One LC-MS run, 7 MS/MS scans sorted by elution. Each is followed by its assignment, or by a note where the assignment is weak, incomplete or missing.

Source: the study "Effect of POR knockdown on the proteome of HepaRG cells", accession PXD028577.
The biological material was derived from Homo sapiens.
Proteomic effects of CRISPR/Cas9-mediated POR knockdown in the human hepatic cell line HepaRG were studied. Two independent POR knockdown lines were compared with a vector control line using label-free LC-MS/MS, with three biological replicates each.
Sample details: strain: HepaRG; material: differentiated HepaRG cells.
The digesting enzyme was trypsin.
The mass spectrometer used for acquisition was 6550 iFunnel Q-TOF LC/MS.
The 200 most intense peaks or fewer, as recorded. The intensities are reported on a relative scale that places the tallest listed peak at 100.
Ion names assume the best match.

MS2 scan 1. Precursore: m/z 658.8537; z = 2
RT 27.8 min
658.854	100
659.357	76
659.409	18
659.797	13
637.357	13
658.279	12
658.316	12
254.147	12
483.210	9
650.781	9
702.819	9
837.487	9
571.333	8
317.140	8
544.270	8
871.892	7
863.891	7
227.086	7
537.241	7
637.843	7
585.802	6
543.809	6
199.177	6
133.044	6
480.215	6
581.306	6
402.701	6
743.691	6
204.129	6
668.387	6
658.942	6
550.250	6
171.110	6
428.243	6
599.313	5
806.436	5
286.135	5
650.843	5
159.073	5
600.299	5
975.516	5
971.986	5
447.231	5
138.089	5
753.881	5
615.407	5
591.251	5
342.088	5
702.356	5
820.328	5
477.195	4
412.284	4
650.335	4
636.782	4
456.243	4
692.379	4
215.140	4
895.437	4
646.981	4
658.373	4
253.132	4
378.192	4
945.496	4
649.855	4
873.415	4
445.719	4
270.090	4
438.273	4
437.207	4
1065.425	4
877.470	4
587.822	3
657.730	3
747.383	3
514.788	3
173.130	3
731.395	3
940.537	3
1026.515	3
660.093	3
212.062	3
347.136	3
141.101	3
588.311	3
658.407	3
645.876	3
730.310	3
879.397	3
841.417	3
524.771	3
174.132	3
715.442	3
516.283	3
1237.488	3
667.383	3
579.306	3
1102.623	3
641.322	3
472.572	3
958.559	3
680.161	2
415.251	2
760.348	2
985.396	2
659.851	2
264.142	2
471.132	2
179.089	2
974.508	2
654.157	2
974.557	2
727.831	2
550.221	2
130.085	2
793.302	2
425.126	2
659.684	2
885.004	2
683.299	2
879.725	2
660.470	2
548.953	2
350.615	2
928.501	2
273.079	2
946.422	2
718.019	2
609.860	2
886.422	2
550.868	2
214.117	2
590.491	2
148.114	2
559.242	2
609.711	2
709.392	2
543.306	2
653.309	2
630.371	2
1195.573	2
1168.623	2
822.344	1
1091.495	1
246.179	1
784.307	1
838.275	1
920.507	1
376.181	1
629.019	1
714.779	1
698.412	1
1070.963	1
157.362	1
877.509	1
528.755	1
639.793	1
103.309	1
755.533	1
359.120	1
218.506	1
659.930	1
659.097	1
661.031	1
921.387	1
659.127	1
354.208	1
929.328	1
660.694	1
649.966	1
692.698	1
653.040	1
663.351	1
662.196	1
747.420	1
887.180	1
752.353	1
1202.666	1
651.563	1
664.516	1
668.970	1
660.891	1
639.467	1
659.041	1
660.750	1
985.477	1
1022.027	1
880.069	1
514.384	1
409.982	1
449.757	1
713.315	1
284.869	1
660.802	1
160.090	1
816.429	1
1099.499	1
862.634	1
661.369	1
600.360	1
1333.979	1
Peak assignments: none made
Putative peptide: unidentified
Neutral mass: 1315.693 Da

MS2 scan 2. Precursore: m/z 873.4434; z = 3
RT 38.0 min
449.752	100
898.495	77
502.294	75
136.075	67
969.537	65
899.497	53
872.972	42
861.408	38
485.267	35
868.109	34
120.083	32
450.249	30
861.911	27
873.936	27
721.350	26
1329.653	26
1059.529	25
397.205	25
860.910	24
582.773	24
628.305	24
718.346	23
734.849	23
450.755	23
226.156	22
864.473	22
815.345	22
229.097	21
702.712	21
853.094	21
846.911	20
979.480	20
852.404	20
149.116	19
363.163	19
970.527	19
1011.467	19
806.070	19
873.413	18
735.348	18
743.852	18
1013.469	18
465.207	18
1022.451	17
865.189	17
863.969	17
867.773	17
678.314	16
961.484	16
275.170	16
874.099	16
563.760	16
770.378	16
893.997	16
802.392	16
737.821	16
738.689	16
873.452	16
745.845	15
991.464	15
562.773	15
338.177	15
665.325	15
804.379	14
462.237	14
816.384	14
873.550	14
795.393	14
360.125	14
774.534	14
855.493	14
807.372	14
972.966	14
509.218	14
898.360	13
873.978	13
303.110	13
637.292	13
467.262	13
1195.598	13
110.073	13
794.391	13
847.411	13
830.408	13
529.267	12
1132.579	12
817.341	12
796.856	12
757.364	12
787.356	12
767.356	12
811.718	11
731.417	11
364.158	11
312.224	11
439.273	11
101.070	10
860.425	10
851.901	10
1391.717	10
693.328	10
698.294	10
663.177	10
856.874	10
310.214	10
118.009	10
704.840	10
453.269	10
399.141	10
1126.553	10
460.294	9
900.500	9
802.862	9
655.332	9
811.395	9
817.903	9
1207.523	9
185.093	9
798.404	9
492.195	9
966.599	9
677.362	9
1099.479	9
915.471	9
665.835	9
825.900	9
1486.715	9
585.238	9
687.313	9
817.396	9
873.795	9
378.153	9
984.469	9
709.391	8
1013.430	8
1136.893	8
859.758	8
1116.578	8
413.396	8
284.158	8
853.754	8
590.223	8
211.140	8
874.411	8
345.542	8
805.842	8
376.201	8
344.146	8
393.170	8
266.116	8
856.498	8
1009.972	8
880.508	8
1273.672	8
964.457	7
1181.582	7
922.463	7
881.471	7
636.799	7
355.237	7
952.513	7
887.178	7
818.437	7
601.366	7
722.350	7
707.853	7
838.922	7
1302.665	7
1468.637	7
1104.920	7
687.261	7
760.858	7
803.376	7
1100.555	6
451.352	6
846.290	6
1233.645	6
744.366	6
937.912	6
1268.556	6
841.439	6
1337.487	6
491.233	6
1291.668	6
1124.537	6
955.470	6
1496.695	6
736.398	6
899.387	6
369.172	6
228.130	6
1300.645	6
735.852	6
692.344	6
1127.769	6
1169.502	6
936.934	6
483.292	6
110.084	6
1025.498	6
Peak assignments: imm H (110.073) | imm F (120.083) | imm Y (136.075) | b2 (228.130) | internal GFGT (363.163) | internal APAE (369.172) | internal PAEV (397.205) | y8^2 (449.752) | y9^2 (485.267) | y4 (502.294) | b10^2 (562.773) | b11-NH3^2 (582.773) | y5 (601.366) | b13^2 (693.328) | b14-H2O^2 (734.849) | b14-H2O^2+i (735.348) | b14-H2O^2+2i (735.852) | b14^2 (743.852) | b7 (815.345) | b15-H2O^2 (816.384) | b16-H2O^2 (851.901) | b16-NH3^2 (852.404) | b16^2 (860.910) | b16^2+i (861.408) | b16^2+2i (861.911) | precursor-NH3^3 (867.773) | precursor-NH3^3+i (868.109) | y8-NH3 (881.471) | y8 (898.495) | y8+i (899.497) | y8+2i (900.500) | y9-NH3 (952.513) | y9 (969.537) | b9 (1011.467) | b10 (1124.537) | y10 (1132.579) | b11 (1181.582) | y11 (1233.645) | b14 (1486.715)
Putative peptide: LNDGHFMPVLGFGTYAPAEVPKSK(+43.01)
Reliability: 0.40
Neutral mass: 2617.308 Da

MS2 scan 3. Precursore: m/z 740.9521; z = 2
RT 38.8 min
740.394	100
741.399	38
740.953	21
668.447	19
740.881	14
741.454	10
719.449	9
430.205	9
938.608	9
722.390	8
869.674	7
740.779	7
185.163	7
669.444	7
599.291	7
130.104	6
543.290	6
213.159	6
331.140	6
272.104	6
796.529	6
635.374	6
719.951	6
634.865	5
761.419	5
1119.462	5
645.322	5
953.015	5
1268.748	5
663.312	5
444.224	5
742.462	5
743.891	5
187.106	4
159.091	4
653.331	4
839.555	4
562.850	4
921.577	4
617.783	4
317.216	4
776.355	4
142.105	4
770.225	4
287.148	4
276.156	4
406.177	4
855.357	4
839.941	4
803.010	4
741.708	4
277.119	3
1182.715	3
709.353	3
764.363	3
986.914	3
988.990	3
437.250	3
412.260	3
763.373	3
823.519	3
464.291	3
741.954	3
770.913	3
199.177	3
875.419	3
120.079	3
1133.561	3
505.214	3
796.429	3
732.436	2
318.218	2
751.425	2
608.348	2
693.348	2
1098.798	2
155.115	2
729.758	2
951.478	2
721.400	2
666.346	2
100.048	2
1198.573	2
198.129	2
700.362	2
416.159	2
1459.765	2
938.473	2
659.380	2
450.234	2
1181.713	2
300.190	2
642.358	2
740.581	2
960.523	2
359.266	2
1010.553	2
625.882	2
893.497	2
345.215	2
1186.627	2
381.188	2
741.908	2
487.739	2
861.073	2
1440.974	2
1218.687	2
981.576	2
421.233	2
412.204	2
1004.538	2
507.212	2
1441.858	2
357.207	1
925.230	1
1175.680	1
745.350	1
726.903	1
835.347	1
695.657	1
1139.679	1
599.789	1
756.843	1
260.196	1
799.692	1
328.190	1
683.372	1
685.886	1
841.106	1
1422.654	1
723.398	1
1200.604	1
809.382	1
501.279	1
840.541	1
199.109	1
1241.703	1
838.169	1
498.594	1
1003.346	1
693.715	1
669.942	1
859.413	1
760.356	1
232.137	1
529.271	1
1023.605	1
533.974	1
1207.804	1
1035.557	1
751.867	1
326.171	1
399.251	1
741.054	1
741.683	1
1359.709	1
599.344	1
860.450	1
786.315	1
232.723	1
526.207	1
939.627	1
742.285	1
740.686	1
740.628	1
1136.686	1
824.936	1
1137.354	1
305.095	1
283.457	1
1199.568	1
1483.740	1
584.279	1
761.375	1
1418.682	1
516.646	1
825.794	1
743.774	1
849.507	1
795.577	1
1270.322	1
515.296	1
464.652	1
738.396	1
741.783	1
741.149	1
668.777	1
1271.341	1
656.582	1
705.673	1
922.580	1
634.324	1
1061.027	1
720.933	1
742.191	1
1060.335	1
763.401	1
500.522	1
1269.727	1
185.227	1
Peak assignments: imm W (159.091) | a2 (185.163) | b2 (213.159) | y2 (232.137) | b3 (300.190) | y3-NH3 (328.190) | internal SGW (331.140) | b4 (357.207) | internal VSGW (430.205) | a5 (515.296) | b5 (543.290) | y9^2 (562.850) | y11^2 (634.865) | b6 (642.358) | y6 (668.447) | y6+i (669.444) | precursor-NH3^2 (732.436) | precursor^2 (740.953) | b7-NH3 (796.429) | y7 (839.555) | b8-NH3 (893.497) | y8-NH3 (921.577) | y8-NH3+i (922.580) | y8 (938.608) | b9 (1023.605) | b10 (1136.686) | y10 (1181.713) | y11 (1268.748)
Putative peptide: LVSGWVK(+43.01)PIIIGR
Reliability: 0.90
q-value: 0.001; Source protein: Isocitrate dehydrogenase [NADP] cytoplasmic (IDH1, O75874); Neutral mass: 1479.890 Da; Residues whose order the peaks leave open: L1-V2, P8-I9, G12-R13

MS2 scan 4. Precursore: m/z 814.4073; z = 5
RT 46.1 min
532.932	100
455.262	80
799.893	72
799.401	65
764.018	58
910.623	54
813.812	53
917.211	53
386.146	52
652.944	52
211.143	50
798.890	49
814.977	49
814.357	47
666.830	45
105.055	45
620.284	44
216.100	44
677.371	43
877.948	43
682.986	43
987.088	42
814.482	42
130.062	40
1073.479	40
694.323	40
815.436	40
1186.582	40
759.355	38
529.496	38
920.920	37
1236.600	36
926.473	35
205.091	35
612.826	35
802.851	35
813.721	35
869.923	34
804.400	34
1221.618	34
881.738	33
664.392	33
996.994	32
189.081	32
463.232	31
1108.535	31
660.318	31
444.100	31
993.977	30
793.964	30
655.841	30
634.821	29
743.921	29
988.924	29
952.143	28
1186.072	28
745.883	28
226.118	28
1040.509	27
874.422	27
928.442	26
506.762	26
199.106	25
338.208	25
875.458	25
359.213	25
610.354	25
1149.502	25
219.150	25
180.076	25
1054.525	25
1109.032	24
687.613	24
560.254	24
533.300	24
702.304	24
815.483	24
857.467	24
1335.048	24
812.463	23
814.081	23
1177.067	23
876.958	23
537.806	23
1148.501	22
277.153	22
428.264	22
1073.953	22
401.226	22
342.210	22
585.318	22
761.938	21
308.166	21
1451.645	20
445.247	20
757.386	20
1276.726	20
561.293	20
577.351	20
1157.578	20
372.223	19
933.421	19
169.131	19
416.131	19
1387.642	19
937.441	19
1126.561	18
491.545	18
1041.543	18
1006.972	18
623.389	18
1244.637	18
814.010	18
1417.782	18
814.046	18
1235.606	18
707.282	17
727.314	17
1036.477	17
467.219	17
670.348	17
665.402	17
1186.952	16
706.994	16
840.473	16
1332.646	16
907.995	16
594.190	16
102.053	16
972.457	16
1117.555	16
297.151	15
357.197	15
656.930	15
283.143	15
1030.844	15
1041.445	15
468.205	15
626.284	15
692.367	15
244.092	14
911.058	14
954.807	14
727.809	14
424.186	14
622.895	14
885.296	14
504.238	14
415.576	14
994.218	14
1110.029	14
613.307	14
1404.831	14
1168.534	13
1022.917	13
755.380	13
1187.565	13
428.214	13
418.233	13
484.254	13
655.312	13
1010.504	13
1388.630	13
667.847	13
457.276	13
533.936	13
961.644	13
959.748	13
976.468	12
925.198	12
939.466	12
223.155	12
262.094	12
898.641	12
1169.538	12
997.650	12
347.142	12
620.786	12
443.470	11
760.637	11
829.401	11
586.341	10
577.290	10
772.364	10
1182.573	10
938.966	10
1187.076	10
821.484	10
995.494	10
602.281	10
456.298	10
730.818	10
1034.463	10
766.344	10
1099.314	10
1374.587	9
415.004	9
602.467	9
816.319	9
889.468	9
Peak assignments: imm E (102.053) | y8^2 (463.232) | y14^3 (532.932) | b12^2 (602.281) | y11^2 (620.284) | y11^2+i (620.786) | b8 (755.380) | y14^2 (798.890) | y16^2 (876.958) | y17^2 (926.473) | b18-H2O^2 (928.442) | b18^2 (937.441) | b19^2 (993.977) | y9-NH3 (1036.477) | b11 (1040.509) | b22^2 (1157.578) | y10 (1168.534) | y10+i (1169.538) | b23-H2O^2 (1177.067) | b23^2 (1186.072) | b23^2+i (1186.582) | b23^2+2i (1187.076) | b24^2 (1235.606)
Putative peptide: AFITHGGAN(+0.98)GIYEAIYHGIPMVGVPLFADQPDNIAHMK as its M+2 isotope
Reliability: 0.30
Neutral mass: 4067.000 Da (M+2 peak)

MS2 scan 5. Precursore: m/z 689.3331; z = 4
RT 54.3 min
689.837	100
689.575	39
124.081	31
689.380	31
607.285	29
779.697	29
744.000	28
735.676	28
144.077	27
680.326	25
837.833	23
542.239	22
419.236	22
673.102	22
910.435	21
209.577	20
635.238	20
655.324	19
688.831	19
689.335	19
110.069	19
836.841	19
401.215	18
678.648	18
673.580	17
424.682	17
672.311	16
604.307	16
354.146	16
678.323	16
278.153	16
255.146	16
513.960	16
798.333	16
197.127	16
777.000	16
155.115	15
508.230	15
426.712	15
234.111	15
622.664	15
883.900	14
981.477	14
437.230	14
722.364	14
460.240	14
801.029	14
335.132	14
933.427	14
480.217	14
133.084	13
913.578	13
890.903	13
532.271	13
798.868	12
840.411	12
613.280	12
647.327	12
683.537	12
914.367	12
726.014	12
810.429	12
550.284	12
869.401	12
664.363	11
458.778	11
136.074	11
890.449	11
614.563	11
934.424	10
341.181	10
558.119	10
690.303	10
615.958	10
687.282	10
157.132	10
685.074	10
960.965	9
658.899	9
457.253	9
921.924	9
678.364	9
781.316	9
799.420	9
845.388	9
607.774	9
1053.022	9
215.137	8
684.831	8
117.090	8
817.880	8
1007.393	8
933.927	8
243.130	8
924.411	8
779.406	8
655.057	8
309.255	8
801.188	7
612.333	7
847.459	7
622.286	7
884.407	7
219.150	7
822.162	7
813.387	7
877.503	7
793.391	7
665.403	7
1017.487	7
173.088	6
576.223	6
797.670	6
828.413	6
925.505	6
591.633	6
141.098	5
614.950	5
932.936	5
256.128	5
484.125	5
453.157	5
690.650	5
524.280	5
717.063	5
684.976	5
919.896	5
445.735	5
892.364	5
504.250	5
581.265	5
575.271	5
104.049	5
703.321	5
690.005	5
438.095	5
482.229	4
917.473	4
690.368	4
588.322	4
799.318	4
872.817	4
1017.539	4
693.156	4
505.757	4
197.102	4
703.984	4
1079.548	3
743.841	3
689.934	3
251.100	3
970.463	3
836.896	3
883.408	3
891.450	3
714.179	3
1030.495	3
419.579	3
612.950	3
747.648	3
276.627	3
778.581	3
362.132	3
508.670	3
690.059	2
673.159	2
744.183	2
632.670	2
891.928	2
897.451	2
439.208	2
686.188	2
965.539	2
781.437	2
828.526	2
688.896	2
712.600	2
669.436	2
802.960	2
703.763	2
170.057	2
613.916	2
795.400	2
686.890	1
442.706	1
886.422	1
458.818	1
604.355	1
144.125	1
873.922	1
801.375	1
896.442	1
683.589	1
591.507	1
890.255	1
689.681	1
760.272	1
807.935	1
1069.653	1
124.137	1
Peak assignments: imm M (104.049) | imm H (110.069) | a2 (197.102) | y3 (419.236) | y8^2 (445.735) | y4 (550.284) | b5 (581.265) | precursor-H2O^4 (684.831) | precursor-NH3^4 (685.074) | y6 (722.364) | y7 (793.391) | y16-H2O^2 (869.401) | b16^2 (883.408) | y8 (890.449) | y8+i (891.450) | y17^2 (921.924) | b17-NH3^2 (924.411) | b17^2 (932.936) | b18^2 (981.477)
Putative peptide: HSQDLAFLSMLNDIAAVPATAMPFR + a potassium ion in place of a proton (+37.956 Da) (site open)
Reliability: 0.35
Neutral mass: 2753.303 Da

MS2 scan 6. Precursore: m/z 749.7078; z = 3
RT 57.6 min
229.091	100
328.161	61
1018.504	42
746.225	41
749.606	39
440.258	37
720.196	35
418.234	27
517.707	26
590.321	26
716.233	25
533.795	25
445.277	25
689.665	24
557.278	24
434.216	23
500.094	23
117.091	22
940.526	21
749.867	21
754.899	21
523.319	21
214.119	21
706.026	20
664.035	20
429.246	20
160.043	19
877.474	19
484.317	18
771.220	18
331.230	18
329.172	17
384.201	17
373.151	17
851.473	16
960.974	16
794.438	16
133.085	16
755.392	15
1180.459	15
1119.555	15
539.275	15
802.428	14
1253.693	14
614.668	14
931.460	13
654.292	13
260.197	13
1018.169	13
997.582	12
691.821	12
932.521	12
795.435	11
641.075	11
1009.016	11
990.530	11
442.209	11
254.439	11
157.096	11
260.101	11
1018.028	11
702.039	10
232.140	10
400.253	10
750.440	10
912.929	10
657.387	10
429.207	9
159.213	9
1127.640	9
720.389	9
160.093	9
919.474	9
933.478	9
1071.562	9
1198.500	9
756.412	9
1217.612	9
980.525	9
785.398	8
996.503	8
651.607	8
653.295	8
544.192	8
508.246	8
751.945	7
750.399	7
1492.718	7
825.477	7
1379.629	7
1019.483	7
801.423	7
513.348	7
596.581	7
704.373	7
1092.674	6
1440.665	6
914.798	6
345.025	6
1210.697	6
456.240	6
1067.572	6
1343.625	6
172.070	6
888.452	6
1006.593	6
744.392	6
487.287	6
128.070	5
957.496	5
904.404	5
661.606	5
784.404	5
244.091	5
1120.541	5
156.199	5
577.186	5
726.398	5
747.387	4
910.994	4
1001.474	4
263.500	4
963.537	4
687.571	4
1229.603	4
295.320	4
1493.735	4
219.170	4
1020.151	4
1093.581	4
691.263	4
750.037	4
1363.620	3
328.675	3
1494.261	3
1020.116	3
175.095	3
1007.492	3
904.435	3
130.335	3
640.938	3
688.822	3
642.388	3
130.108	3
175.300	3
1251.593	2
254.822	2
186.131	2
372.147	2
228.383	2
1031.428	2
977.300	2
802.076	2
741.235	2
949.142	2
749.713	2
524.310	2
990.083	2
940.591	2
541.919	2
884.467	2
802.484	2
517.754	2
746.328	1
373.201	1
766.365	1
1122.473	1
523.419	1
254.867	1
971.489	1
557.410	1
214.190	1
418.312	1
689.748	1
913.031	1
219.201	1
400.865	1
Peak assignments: b2 (172.070) | b3 (229.091) | y2 (260.197) | b4 (328.161) | y3 (331.230) | b5 (429.207) | y4 (445.277) | precursor^3 (749.713) | y7-H2O (784.404) | y7-NH3 (785.398) | y7 (802.428) | b9-NH3 (851.473) | y8 (931.460) | y9-NH3 (1001.474) | y9 (1018.504) | y10 (1119.555) | b12 (1229.603) | y12 (1379.629) | y13 (1492.718)
Putative peptide: (+43.01)-GAGVTLNVLEMTSEDLENALK
Reliability: 0.90
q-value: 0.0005; Neutral mass: 2246.102 Da; Residues whose order the peaks leave open: G1-A2, L6-V8, E10-M11, D15-E17, L20-K21

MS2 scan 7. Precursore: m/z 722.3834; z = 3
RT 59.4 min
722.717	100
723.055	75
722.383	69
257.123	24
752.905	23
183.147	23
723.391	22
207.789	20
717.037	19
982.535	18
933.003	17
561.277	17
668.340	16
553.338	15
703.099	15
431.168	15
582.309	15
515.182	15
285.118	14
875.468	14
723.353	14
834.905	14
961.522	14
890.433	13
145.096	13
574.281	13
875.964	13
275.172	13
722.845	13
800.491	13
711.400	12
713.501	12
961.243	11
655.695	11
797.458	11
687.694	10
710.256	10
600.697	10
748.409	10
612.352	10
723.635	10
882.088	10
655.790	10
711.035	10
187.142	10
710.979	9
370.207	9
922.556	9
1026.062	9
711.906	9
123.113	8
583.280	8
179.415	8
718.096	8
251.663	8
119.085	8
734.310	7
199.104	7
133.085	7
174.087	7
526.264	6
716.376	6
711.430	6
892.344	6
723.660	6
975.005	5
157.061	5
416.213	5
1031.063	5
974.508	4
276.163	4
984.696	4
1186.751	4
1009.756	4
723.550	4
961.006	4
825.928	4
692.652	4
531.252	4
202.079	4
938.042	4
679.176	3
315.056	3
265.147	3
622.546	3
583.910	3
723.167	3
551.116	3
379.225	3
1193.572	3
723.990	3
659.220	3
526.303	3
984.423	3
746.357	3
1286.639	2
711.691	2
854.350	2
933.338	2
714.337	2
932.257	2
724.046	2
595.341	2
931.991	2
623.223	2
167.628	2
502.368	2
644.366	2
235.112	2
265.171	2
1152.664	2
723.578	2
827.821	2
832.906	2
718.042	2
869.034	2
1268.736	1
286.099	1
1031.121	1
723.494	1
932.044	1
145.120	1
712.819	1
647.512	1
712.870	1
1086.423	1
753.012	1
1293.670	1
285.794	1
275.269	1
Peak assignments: a2 (174.087) | y3 (275.172) | b3-H2O (285.118) | b3-NH3 (286.099) | b4 (416.213) | precursor-H2O^3 (716.376) | precursor^3 (722.383) | precursor^3+i (722.717) | precursor^3+2i (723.055) | precursor^3+3i (723.391) | y15^2 (825.928) | y16^2 (875.468) | y16^2+i (875.964) | y18^2 (982.535)
Putative peptide: NSTIVFPLPIDMLQGIIGAK and a calcium ion in place of two protons (+37.947 Da), position not fixed by the fragments
Reliability: 0.25
Neutral mass: 2164.128 Da